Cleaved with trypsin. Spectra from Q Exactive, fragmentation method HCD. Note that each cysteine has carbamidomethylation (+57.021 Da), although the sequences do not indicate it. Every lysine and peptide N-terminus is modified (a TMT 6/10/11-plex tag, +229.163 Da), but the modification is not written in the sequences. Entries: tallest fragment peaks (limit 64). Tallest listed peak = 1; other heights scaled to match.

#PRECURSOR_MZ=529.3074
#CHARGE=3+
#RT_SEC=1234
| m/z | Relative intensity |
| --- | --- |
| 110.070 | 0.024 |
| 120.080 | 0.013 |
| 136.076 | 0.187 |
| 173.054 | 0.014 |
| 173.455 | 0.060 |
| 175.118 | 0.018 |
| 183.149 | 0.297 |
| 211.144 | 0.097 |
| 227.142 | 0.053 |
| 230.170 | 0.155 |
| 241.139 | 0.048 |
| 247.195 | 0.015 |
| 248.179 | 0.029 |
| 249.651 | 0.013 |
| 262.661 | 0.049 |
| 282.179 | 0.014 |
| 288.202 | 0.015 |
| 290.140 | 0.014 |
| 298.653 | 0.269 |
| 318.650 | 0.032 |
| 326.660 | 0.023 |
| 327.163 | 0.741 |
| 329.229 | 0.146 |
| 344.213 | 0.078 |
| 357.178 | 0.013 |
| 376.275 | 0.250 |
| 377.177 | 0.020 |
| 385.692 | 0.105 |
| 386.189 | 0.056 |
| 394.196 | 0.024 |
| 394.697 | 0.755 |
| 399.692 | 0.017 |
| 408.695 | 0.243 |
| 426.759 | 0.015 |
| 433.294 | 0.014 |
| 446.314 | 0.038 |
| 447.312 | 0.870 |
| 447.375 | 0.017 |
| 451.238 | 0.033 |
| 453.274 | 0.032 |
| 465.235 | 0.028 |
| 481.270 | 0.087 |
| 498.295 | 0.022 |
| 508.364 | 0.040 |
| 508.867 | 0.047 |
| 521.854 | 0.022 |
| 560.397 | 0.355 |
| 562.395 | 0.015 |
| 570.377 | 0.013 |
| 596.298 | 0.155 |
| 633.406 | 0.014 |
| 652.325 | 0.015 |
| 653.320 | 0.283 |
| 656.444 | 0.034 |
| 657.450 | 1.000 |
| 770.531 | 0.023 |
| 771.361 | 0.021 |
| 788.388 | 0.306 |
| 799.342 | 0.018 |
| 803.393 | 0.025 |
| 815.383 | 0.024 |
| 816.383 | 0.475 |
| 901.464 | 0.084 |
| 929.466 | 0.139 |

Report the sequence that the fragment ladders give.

Precursor m/z 529.3074, charge 3+, neutral mass 1584.900 Da.

y series, reading in from the C-terminus, initial value water plus a proton (19.018):
y1 376.275: +357.257 = K(+229.16)
y2 447.312: +71.037 = A
y3 560.397: +113.085 = L/I
y4 657.450: +97.053 = P
y5 770.531: +113.081 = L/I
Final y -> MH+: 815.38 = a gap, not read here

b series, N-terminal residue first, counted from a proton (1.007):
b1 344.213: +343.206 = N with the terminal +229.16
b2 481.270: +137.057 = H
b3 596.298: +115.028 = D
b4 653.320: +57.022 = G
b5 816.383: +163.063 = Y
b6 929.466: +113.083 = L/I

We match the spectrum to NHDGYLPIAK, calculated mass 1584.903 Da. Note that the steps do not separate L from I.

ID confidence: very high, 99%
Annotation:
  110.070 immonium H
  136.076 immonium Y
  173.054 DG internal
  183.149 LP-CO internal
  211.144 LP internal
  230.170 whole tag
  241.139 b2 2+
  282.179 PIA internal
  290.140 b3-NH3 2+
  298.653 b3 2+
  318.650 b4-NH3 2+
  327.163 b4 2+
  329.229 y4 2+
  344.213 b1
  376.275 y1
  399.692 b5-H2O 2+
  408.695 b5 2+
  447.312 y2
  453.274 a2
  465.235 b6 2+
  481.270 b2
  560.397 y3
  596.298 b3
  653.320 b4
  657.450 y4
  770.531 y5
  788.388 a5
  816.383 b5
  929.466 b6